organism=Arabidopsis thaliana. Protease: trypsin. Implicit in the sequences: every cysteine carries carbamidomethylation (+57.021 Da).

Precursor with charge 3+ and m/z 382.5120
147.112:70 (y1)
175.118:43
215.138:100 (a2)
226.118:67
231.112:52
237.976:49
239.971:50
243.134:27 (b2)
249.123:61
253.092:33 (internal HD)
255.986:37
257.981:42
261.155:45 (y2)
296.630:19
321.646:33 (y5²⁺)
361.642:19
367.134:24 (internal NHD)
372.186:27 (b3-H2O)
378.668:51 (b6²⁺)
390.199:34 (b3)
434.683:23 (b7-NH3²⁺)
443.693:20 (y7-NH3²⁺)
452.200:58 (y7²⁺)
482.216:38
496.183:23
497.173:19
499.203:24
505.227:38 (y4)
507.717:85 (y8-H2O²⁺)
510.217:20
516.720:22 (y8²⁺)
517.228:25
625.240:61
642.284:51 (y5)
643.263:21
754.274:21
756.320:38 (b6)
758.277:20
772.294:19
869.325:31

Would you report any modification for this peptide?
No, none to report.

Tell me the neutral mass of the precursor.
The m/z less the proton mass (1.00728), all multiplied by 3, is 1144.514 Da.

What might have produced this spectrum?
LEFNHDENK
ID confidence: 99%